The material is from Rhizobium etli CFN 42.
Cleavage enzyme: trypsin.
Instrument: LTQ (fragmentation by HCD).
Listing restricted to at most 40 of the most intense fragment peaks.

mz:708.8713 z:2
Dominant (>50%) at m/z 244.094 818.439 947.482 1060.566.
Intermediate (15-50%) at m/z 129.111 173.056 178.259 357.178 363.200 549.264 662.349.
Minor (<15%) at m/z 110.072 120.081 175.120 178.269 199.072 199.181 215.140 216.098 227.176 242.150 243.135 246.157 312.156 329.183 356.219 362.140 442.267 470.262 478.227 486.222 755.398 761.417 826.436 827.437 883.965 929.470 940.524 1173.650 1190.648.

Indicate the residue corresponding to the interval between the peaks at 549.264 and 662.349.
A difference of 113.085 is observed; it matches leucine or isoleucine (L/I), residue mass 113.084.

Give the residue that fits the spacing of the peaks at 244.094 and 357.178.
Here the gap is 113.084, a match for leucine or isoleucine (L/I) with its residue mass of 113.084.

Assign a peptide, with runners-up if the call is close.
{"DGAILEGVIADTSR": "confident"}

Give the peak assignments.
y10 1060.566
y8 818.439
y9 947.482
b3 244.094
y6 662.349
b4 357.178
y5 549.264
y3 363.200
b2 173.056
a4 329.183
y7 761.417
y1 175.120
int IL-CO 199.181
y11 1173.650
y4 478.227
int IL 227.176
y9-H2O 929.470
a3 216.098
int LE 243.135
b5 470.262
int ILE 356.219
b8 755.398
int LE-CO 215.140
int GAI 242.150
a5 442.267

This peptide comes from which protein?
Dihydroorotase (pyrC, Q2KCZ6), residues 18 to 31.

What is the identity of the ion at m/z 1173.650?
That peak, m/z 1173.650, is y11: the last 11 residues (ILEGVIADTSR), charge 1+.